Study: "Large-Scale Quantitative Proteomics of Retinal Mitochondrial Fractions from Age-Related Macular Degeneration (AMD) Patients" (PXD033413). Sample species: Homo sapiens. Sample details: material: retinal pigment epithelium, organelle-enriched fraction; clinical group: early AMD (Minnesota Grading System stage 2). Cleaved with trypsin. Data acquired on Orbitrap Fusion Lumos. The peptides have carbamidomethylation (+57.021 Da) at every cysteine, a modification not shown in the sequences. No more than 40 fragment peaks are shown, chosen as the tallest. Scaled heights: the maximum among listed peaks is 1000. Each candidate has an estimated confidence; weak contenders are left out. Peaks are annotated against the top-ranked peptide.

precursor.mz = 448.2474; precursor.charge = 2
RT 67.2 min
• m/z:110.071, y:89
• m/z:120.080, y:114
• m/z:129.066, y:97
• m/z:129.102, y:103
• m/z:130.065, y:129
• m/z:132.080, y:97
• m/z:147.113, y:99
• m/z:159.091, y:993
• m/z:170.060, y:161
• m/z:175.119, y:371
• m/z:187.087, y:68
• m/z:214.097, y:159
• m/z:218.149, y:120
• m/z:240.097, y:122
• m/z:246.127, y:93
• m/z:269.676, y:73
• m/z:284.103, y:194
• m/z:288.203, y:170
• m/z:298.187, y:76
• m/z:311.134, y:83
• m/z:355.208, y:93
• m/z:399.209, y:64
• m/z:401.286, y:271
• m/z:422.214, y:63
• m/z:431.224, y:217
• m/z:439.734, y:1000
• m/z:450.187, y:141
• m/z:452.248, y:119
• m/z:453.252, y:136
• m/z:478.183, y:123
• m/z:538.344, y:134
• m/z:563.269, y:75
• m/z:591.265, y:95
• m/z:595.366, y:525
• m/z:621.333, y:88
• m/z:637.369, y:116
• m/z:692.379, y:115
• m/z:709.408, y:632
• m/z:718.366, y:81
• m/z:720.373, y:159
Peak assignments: 439.73 p-NH3 2+, 159.09 imm. W, 175.12 y1, 288.20 y2, 591.27 b5-NH3, 110.07 imm. H, 422.21 b4
Candidate: LHGNWIR - tentative
Measured neutral mass: 894.480 Da